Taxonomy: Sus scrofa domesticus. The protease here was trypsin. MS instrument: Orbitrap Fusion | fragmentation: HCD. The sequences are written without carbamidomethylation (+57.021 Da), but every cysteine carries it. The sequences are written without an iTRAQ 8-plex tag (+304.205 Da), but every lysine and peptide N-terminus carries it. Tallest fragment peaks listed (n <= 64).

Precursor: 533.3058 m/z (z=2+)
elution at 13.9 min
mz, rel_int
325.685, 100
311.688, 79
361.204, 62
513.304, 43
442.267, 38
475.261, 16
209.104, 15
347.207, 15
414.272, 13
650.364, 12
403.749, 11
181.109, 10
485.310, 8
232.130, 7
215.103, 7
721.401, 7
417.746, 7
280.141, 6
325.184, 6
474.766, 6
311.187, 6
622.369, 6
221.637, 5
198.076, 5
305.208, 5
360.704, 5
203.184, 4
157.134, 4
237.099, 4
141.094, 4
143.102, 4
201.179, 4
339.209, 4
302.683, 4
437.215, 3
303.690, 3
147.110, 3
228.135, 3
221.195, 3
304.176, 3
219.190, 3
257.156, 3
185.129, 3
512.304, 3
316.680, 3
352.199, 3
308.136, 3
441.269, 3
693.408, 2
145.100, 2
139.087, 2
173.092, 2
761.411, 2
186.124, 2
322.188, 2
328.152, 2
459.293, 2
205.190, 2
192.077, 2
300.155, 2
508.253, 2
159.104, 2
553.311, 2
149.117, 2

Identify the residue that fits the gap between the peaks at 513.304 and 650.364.
Gap: 137.060 | Match: histidine (H) | Residue mass: 137.059

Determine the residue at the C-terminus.
That is valine (V).

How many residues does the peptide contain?
The peptide has 7 residues.

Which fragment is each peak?
- 232.130: y2 +NV
- 553.311: y5 +HAI
- 442.267: b1 +H
- 513.304: b2 +A
- 650.364: b3 +H
- 721.401: b4 +A
- 361.204: b4²⁺
- 417.746: b5²⁺ +I
- 474.766: b6²⁺ +N
- 215.103: y2-NH3
- 352.199: b4-H2O²⁺
- 414.272: a1
- 485.310: a2
- 622.369: a3
- 693.408: a4
- 280.141: internal-AHA
- 322.188: internal-HAI
- 305.208: whole tag

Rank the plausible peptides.
HAHAINV
Probability correct: 0.95

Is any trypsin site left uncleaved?
Missed sites: 0.

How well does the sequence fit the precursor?
Error -5.9 ppm vs. calculated m/z 533.3090.